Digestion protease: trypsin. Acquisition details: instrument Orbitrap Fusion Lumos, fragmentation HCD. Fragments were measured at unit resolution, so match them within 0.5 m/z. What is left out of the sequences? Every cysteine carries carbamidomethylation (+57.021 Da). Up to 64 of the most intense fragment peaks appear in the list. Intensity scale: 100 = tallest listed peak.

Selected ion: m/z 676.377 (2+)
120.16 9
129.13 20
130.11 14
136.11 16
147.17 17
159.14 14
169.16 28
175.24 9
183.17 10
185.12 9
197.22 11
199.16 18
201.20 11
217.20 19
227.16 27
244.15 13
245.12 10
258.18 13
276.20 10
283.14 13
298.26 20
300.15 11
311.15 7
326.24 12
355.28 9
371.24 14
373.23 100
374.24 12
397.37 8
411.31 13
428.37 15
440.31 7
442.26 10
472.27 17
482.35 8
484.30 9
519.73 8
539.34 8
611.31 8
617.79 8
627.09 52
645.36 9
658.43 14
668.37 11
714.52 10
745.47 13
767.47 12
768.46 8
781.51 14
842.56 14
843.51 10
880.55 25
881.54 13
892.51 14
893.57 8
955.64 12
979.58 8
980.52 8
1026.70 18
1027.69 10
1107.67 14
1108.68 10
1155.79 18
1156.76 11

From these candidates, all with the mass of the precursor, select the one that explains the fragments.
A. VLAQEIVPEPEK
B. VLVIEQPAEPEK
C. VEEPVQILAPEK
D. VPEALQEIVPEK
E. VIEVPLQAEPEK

The answer is D.

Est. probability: 99%
Assignments: 129.13: y1-H2O | 147.17: y1 | 169.16: a2 | 197.22: b2 | 258.18: y2-H2O | 276.20: y2 | 298.26: a3 | 326.24: b3 | 355.28: y3-H2O | 373.23: y3 | 374.24: y3 M+1 | 397.37: b4 | 472.27: y4 | 482.35: a5 | 627.09: y11 2+ | 714.52: y6 | 767.47: b7 | 768.46: b7 M+1 | 842.56: y7 | 843.51: y7 M+1 | 880.55: b8 | 881.54: b8 M+1 | 955.64: y8 | 979.58: b9 | 1026.70: y9 | 1027.69: y9 M+1 | 1155.79: y10 | 1156.76: y10 M+1